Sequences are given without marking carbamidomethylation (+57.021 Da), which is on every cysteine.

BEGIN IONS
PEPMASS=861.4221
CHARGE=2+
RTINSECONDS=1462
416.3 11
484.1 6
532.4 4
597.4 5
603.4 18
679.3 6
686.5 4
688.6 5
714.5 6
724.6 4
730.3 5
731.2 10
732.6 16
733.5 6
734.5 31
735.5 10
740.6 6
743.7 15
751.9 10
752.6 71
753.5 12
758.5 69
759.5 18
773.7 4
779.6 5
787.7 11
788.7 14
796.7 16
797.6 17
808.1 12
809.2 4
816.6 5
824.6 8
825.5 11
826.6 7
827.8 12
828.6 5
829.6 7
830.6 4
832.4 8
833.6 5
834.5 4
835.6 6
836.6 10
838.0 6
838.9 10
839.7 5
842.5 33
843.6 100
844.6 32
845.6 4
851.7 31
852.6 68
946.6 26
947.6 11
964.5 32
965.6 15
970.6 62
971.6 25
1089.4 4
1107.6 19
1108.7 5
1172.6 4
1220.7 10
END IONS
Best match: EKEDLHPDPEVQSAK
Estimated confidence: 0.99
Elemental formula: C73H116N20O28
Calculated monoisotopic mass: 1720.8268 Da
Precursor error: +1.7 ppm
Backbone bonds with an ion: 5 of 14
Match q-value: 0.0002
From protein: Neural cell adhesion molecule L1-like protein (Chl1, P70232)
Taxon: Mus musculus
Measured neutral mass: 1720.830 Da
Ion assignments:
* 416.3 = y4-17
* 532.4 = y5
* 597.4 = b5-18
* 734.5 = b6-18
* 752.6 = b6
* 753.5 = b6 isotope
* 758.5 = y7
* 759.5 = y7 isotope
* 832.4 = b7-17
* 852.6 = prec-18^2+
* 946.6 = b8-18
* 947.6 = b8-18 isotope
* 964.5 = b8
* 965.6 = b8 isotope
* 970.6 = y9
* 971.6 = y9 isotope
* 1107.6 = y10
* 1108.7 = y10 isotope
* 1172.6 = b10-18
* 1220.7 = y11

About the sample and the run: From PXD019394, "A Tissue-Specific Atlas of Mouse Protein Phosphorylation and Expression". The sample was obtained from Mus musculus. Conditions of this sample: run type: fraction series; material: brain; extract: whole proteome, in-gel tryptic digest; fraction: 3. The proteins were cleaved with trypsin. MS/MS on LTQ Orbitrap, fragmentation by CID. Low-resolution MS/MS; allow 0.5 m/z on fragment masses.